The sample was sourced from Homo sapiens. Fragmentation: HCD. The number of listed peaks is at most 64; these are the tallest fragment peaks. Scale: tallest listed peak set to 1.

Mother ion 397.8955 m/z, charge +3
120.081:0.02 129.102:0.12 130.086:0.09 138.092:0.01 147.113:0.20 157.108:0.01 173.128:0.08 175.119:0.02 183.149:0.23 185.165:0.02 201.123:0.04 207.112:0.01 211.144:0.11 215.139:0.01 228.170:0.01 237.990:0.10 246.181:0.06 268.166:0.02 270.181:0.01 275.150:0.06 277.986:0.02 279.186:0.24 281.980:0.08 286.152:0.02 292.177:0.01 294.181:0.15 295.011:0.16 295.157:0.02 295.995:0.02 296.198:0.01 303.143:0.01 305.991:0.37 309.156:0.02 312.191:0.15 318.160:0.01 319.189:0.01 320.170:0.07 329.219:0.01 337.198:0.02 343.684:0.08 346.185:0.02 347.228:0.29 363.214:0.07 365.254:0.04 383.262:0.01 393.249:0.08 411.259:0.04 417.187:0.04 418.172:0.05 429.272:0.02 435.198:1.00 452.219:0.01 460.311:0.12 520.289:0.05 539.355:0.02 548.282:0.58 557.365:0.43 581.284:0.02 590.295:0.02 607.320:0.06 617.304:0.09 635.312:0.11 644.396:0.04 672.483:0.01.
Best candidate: RYDLSPITVK
Assignment confidence: almost certain, 99%
Could also be: none close
Modifications: none; Molecular formula: C54H90N14O16; Precursor error: -1.0 ppm; Matched intensity: 77%; Source protein: Endoplasmic reticulum-Golgi intermediate compartment protein 1 (ERGIC1, Q969X5); Protein's organism: Homo sapiens; Order not shown by the fragments: R1-Y2
Explained peaks:
129.102	y1-18
130.086	y1-17
147.113	y1
173.128	int. LS-28
183.149	int. PI-28
201.123	int. LS
211.144	int. PI
215.139	int. IT
228.170	y2-18
246.181	y2
270.181	y5-18^2
279.186	y5^2
292.177	a2
294.181	int. PIT-18
303.143	b2-17
309.156	b5-18^2
312.191	int. PIT
318.160	b5^2
320.170	b2
329.219	y3-18
347.228	y3
411.259	int. LSPI
417.187	b3-18
418.172	b3-17
435.198	b3
460.311	y4
520.289	a4
539.355	y5-18
548.282	b4
557.365	y5
607.320	a5
617.304	b5-18
635.312	b5
644.396	y6